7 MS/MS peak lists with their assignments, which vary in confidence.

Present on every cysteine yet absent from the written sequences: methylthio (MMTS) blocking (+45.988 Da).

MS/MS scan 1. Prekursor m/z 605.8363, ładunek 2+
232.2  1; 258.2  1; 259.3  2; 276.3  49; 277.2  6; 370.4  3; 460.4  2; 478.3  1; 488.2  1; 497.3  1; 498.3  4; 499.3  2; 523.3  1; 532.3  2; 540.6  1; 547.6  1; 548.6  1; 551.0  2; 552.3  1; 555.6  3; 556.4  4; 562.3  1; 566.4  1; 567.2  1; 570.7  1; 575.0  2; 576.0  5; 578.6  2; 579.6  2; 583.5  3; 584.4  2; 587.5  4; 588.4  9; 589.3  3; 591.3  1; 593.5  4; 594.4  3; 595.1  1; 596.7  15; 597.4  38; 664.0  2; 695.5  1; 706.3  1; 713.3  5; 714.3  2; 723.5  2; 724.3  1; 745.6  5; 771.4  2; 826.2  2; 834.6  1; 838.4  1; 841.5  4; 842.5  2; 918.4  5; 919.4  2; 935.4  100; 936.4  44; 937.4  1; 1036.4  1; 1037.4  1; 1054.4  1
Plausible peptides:
* VNRKPQPDTR | 99%
Bond coverage: 5 of 9; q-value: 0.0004
Peak assignments:
232.2  1 <?>; 258.2  1 <?>; 259.3  2 <?>; 276.3  49 <y2>; 277.2  6 <?>; 370.4  3 <b3>; 460.4  2 <?>; 478.3  1 <?>; 488.2  1 <?>; 497.3  1 <?>; 498.3  4 <b4>; 499.3  2 <?>; 523.3  1 <?>; 532.3  2 <?>; 540.6  1 <?>; 547.6  1 <?>; 548.6  1 <?>; 551.0  2 <?>; 552.3  1 <?>; 555.6  3 <?>; 556.4  4 <y9++>; 562.3  1 <?>; 566.4  1 <?>; 567.2  1 <?>; 570.7  1 <?>; 575.0  2 <?>; 576.0  5 <?>; 578.6  2 <?>; 579.6  2 <?>; 583.5  3 <?>; 584.4  2 <?>; 587.5  4 <?>; 588.4  9 <?>; 589.3  3 <?>; 591.3  1 <?>; 593.5  4 <?>; 594.4  3 <?>; 595.1  1 <?>; 596.7  15 <p-H2O++>; 597.4  38 <?>; 664.0  2 <?>; 695.5  1 <?>; 706.3  1 <?>; 713.3  5 <y6>; 714.3  2 <y6 isotope>; 723.5  2 <b6>; 724.3  1 <b6 isotope>; 745.6  5 <?>; 771.4  2 <?>; 826.2  2 <?>; 834.6  1 <?>; 838.4  1 <?>; 841.5  4 <y7>; 842.5  2 <y7 isotope>; 918.4  5 <b8-NH3>; 919.4  2 <b8-NH3 isotope>; 935.4  100 <b8>; 936.4  44 <b8 isotope>; 937.4  1 <?>; 1036.4  1 <?>; 1037.4  1 <?>; 1054.4  1 <?>

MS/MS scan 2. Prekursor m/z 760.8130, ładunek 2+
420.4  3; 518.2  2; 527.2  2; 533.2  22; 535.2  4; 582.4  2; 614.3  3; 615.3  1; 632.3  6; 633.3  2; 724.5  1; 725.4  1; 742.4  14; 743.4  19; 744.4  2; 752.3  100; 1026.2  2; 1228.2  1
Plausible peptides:
* QGTAHSQQCEETR | 60%
Peak assignments:
420.4  3 <?>; 518.2  2 <?>; 527.2  2 <?>; 533.2  22 <?>; 535.2  4 <?>; 582.4  2 <?>; 614.3  3 <b11-H2O++>; 615.3  1 <?>; 632.3  6 <?>; 633.3  2 <?>; 724.5  1 <?>; 725.4  1 <?>; 742.4  14 <?>; 743.4  19 <?>; 744.4  2 <?>; 752.3  100 <p-H2O++>; 1026.2  2 <y8>; 1228.2  1 <?>

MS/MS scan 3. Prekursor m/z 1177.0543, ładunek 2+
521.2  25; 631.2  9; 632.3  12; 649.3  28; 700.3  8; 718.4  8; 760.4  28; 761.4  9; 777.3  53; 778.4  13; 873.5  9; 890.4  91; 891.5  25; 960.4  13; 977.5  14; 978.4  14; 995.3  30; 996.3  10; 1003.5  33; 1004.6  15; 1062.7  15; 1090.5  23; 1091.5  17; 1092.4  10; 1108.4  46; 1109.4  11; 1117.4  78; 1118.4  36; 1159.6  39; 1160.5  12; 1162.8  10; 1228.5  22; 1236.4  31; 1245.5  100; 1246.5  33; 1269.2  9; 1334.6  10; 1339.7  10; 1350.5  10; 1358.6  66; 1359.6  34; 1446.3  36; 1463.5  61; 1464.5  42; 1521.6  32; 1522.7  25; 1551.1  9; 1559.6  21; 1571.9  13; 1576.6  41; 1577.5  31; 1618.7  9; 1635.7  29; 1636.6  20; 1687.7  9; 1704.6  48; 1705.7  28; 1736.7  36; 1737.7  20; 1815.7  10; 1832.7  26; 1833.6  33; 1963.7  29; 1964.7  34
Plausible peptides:
* DMQELTNYIQNILQQMQDK | 90%
Bond coverage: 12 of 18; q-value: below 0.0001
Peak assignments:
521.2  25 <y4>; 631.2  9 <y5-H2O>; 632.3  12 <?>; 649.3  28 <y5>; 700.3  8 <?>; 718.4  8 <?>; 760.4  28 <?>; 761.4  9 <?>; 777.3  53 <y6>; 778.4  13 <y6 isotope>; 873.5  9 <?>; 890.4  91 <y7>; 891.5  25 <y7 isotope>; 960.4  13 <?>; 977.5  14 <?>; 978.4  14 <?>; 995.3  30 <b8>; 996.3  10 <b8 isotope>; 1003.5  33 <y8>; 1004.6  15 <y8 isotope>; 1062.7  15 <?>; 1090.5  23 <?>; 1091.5  17 <?>; 1092.4  10 <?>; 1108.4  46 <b9>; 1109.4  11 <b9 isotope>; 1117.4  78 <y9>; 1118.4  36 <y9 isotope>; 1159.6  39 <?>; 1160.5  12 <?>; 1162.8  10 <?>; 1228.5  22 <y10-NH3>; 1236.4  31 <b10>; 1245.5  100 <y10>; 1246.5  33 <y10 isotope>; 1269.2  9 <?>; 1334.6  10 <?>; 1339.7  10 <?>; 1350.5  10 <b11>; 1358.6  66 <y11>; 1359.6  34 <y11 isotope>; 1446.3  36 <?>; 1463.5  61 <b12>; 1464.5  42 <b12 isotope>; 1521.6  32 <y12>; 1522.7  25 <y12 isotope>; 1551.1  9 <?>; 1559.6  21 <b13-NH3>; 1571.9  13 <?>; 1576.6  41 <b13>; 1577.5  31 <b13 isotope>; 1618.7  9 <y13-NH3>; 1635.7  29 <y13>; 1636.6  20 <y13 isotope>; 1687.7  9 <b14-NH3>; 1704.6  48 <b14>; 1705.7  28 <b14 isotope>; 1736.7  36 <y14>; 1737.7  20 <y14 isotope>; 1815.7  10 <b15-NH3>; 1832.7  26 <b15>; 1833.6  33 <b15 isotope>; 1963.7  29 <b16>; 1964.7  34 <b16 isotope>

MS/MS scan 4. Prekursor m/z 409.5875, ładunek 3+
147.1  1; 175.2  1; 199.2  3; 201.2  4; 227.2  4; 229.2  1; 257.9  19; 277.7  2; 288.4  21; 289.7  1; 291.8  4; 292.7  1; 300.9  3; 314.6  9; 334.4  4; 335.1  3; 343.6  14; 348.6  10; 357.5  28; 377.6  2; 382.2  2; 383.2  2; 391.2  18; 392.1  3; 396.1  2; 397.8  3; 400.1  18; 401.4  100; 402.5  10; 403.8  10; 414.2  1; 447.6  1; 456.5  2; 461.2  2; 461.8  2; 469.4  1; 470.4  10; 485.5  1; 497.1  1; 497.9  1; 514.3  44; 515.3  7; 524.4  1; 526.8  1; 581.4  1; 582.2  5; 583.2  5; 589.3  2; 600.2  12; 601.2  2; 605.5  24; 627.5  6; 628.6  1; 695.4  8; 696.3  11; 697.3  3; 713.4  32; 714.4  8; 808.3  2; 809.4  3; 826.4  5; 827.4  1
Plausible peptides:
* QKDIDIIIIR | 99%
Bond coverage: 4 of 9; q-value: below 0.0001
Peak assignments:
147.1  1 <?>; 175.2  1 <?>; 199.2  3 <?>; 201.2  4 <y3++>; 227.2  4 <?>; 229.2  1 <?>; 257.9  19 <y4++>; 277.7  2 <?>; 288.4  21 <?>; 289.7  1 <?>; 291.8  4 <?>; 292.7  1 <?>; 300.9  3 <b5++>; 314.6  9 <y5++>; 334.4  4 <?>; 335.1  3 <?>; 343.6  14 <?>; 348.6  10 <b6-NH3++ or b6-H2O++>; 357.5  28 <b6++>; 377.6  2 <?>; 382.2  2 <?>; 383.2  2 <?>; 391.2  18 <?>; 392.1  3 <?>; 396.1  2 <?>; 397.8  3 <?>; 400.1  18 <?>; 401.4  100 <y3>; 402.5  10 <y3 isotope>; 403.8  10 <p-H2O+++>; 414.2  1 <?>; 447.6  1 <?>; 456.5  2 <?>; 461.2  2 <?>; 461.8  2 <?>; 469.4  1 <?>; 470.4  10 <b8++>; 485.5  1 <?>; 497.1  1 <?>; 497.9  1 <?>; 514.3  44 <y4>; 515.3  7 <y4 isotope>; 524.4  1 <?>; 526.8  1 <?>; 581.4  1 <?>; 582.2  5 <b5-H2O>; 583.2  5 <?>; 589.3  2 <?>; 600.2  12 <b5>; 601.2  2 <b5 isotope>; 605.5  24 <?>; 627.5  6 <y5>; 628.6  1 <y5 isotope>; 695.4  8 <b6-H2O>; 696.3  11 <b6-NH3>; 697.3  3 <b6-NH3 isotope>; 713.4  32 <b6>; 714.4  8 <b6 isotope>; 808.3  2 <?>; 809.4  3 <?>; 826.4  5 <b7>; 827.4  1 <b7 isotope>

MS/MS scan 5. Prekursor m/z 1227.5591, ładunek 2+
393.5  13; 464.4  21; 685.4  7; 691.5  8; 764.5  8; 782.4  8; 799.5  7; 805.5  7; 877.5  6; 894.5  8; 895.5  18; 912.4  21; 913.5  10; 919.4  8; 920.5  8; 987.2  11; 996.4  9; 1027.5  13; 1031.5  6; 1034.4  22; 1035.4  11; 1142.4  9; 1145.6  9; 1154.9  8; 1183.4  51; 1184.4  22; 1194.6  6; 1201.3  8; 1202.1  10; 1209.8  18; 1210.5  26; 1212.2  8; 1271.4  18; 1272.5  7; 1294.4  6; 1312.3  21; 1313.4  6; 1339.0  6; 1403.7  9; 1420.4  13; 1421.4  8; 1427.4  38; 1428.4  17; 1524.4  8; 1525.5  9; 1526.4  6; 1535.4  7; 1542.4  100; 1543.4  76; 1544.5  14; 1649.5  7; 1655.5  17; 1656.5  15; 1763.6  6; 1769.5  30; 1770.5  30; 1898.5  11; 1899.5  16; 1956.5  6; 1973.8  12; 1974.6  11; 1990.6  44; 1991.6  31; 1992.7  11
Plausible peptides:
* VLTELENIDDECDNNNIAFVK | 99%
Bond coverage: 12 of 20; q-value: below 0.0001
Peak assignments:
393.5  13 <?>; 464.4  21 <y4>; 685.4  7 <b6>; 691.5  8 <y6>; 764.5  8 <?>; 782.4  8 <b7-NH3>; 799.5  7 <b7>; 805.5  7 <y7>; 877.5  6 <?>; 894.5  8 <b8-H2O>; 895.5  18 <b8-NH3>; 912.4  21 <b8>; 913.5  10 <b8 isotope>; 919.4  8 <y8>; 920.5  8 <?>; 987.2  11 <?>; 996.4  9 <?>; 1027.5  13 <b9>; 1031.5  6 <?>; 1034.4  22 <y9>; 1035.4  11 <y9 isotope>; 1142.4  9 <b10>; 1145.6  9 <?>; 1154.9  8 <?>; 1183.4  51 <y10>; 1184.4  22 <y10 isotope>; 1194.6  6 <?>; 1201.3  8 <?>; 1202.1  10 <?>; 1209.8  18 <?>; 1210.5  26 <?>; 1212.2  8 <?>; 1271.4  18 <b11>; 1272.5  7 <b11 isotope>; 1294.4  6 <y11-H2O>; 1312.3  21 <y11>; 1313.4  6 <y11 isotope>; 1339.0  6 <?>; 1403.7  9 <?>; 1420.4  13 <b12>; 1421.4  8 <b12 isotope>; 1427.4  38 <y12>; 1428.4  17 <y12 isotope>; 1524.4  8 <y13-H2O>; 1525.5  9 <y13-NH3>; 1526.4  6 <y13-NH3 isotope>; 1535.4  7 <b13>; 1542.4  100 <y13>; 1543.4  76 <y13 isotope>; 1544.5  14 <?>; 1649.5  7 <b14>; 1655.5  17 <y14>; 1656.5  15 <y14 isotope>; 1763.6  6 <b15>; 1769.5  30 <y15>; 1770.5  30 <y15 isotope>; 1898.5  11 <y16>; 1899.5  16 <y16 isotope>; 1956.5  6 <?>; 1973.8  12 <b17-NH3>; 1974.6  11 <b17-NH3 isotope>; 1990.6  44 <b17>; 1991.6  31 <b17 isotope>; 1992.7  11 <?>

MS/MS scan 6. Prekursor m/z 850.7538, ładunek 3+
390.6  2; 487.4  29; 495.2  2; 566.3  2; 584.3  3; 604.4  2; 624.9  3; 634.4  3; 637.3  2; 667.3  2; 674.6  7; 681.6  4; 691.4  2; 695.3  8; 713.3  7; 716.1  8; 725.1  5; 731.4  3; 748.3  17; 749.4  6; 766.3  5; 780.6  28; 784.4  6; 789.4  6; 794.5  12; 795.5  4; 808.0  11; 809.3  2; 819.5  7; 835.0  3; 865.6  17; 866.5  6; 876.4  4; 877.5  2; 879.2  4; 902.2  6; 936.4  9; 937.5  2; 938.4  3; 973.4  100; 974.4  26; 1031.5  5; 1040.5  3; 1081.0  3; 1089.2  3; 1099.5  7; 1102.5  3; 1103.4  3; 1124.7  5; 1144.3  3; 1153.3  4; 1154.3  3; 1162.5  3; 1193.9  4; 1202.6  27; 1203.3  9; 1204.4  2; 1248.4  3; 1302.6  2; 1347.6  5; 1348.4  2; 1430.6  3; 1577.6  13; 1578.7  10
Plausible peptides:
* LIDEPLLAAYCVTEPGAGSDVSGVK | 99%
Bond coverage: 17 of 24; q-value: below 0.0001
Peak assignments:
390.6  2 <?>; 487.4  29 <y11++>; 495.2  2 <?>; 566.3  2 <?>; 584.3  3 <?>; 604.4  2 <y6>; 624.9  3 <?>; 634.4  3 <?>; 637.3  2 <?>; 667.3  2 <?>; 674.6  7 <?>; 681.6  4 <?>; 691.4  2 <y7>; 695.3  8 <?>; 713.3  7 <?>; 716.1  8 <b13-H2O++>; 725.1  5 <?>; 731.4  3 <y8-NH3>; 748.3  17 <y8>; 749.4  6 <y8 isotope>; 766.3  5 <?>; 780.6  28 <b14-H2O++>; 784.4  6 <?>; 789.4  6 <b14++>; 794.5  12 <b7>; 795.5  4 <b7 isotope>; 808.0  11 <y16++>; 809.3  2 <?>; 819.5  7 <y9>; 835.0  3 <?>; 865.6  17 <b8>; 866.5  6 <?>; 876.4  4 <y10>; 877.5  2 <y10 isotope>; 879.2  4 <?>; 902.2  6 <?>; 936.4  9 <b9>; 937.5  2 <b9 isotope>; 938.4  3 <?>; 973.4  100 <y11>; 974.4  26 <y11 isotope>; 1031.5  5 <?>; 1040.5  3 <y21++>; 1081.0  3 <b21++>; 1089.2  3 <?>; 1099.5  7 <b10>; 1102.5  3 <y12>; 1103.4  3 <?>; 1124.7  5 <?>; 1144.3  3 <?>; 1153.3  4 <?>; 1154.3  3 <?>; 1162.5  3 <y23++>; 1193.9  4 <?>; 1202.6  27 <b24++>; 1203.3  9 <y13>; 1204.4  2 <y13 isotope>; 1248.4  3 <b11>; 1302.6  2 <y14>; 1347.6  5 <b12>; 1348.4  2 <b12 isotope>; 1430.6  3 <?>; 1577.6  13 <b14>; 1578.7  10 <b14 isotope>

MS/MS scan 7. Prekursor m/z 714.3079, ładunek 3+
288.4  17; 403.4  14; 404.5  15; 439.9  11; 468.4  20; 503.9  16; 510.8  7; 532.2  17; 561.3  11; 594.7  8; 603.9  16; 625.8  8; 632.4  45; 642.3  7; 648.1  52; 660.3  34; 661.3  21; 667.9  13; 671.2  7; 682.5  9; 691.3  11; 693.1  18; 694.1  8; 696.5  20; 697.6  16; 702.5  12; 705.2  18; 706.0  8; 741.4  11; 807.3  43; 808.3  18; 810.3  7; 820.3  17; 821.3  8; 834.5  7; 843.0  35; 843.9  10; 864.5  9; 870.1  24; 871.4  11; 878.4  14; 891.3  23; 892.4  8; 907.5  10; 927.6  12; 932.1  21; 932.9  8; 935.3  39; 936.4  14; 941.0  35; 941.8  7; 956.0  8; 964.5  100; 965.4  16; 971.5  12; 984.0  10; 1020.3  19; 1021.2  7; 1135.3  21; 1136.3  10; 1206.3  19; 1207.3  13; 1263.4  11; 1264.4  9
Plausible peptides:
* FIGDEEEAEDAGAM[+15.9949]QEDLR | 90%
Bond coverage: 14 of 18; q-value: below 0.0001
Peak assignments:
288.4  17 <?>; 403.4  14 <?>; 404.5  15 <?>; 439.9  11 <?>; 468.4  20 <?>; 503.9  16 <y9++>; 510.8  7 <b9++>; 532.2  17 <y4>; 561.3  11 <y10++>; 594.7  8 <b11-H2O++>; 603.9  16 <b11++>; 625.8  8 <y11++>; 632.4  45 <b12++>; 642.3  7 <y5-H2O>; 648.1  52 <?>; 660.3  34 <y5>; 661.3  21 <?>; 667.9  13 <b13++>; 671.2  7 <?>; 682.5  9 <?>; 691.3  11 <b6>; 693.1  18 <?>; 694.1  8 <?>; 696.5  20 <?>; 697.6  16 <?>; 702.5  12 <?>; 705.2  18 <?>; 706.0  8 <?>; 741.4  11 <b14++>; 807.3  43 <y6>; 808.3  18 <y6 isotope>; 810.3  7 <?>; 820.3  17 <b7>; 821.3  8 <b7 isotope>; 834.5  7 <?>; 843.0  35 <?>; 843.9  10 <?>; 864.5  9 <?>; 870.1  24 <b16++>; 871.4  11 <?>; 878.4  14 <y7>; 891.3  23 <b8>; 892.4  8 <b8 isotope>; 907.5  10 <?>; 927.6  12 <b17++>; 932.1  21 <?>; 932.9  8 <?>; 935.3  39 <y8>; 936.4  14 <y8 isotope>; 941.0  35 <y17++>; 941.8  7 <?>; 956.0  8 <?>; 964.5  100 <?>; 965.4  16 <?>; 971.5  12 <?>; 984.0  10 <b18++>; 1020.3  19 <b9>; 1021.2  7 <b9 isotope>; 1135.3  21 <b10>; 1136.3  10 <b10 isotope>; 1206.3  19 <b11>; 1207.3  13 <b11 isotope>; 1263.4  11 <b12>; 1264.4  9 <b12 isotope>

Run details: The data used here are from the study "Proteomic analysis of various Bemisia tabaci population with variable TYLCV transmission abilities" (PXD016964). Organism: Bemisia tabaci. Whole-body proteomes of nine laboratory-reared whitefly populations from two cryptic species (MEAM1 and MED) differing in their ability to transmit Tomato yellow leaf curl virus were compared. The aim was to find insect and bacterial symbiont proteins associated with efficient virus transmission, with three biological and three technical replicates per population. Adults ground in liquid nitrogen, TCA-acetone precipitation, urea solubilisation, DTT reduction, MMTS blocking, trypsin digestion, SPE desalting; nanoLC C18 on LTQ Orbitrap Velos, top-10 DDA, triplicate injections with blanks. Sample conditions: material: whole adult insects; medium: cotton seedlings. Protease: trypsin. What were the spectra measured on? LTQ Orbitrap Velos. Low-resolution MS/MS; allow 0.5 m/z on fragment masses.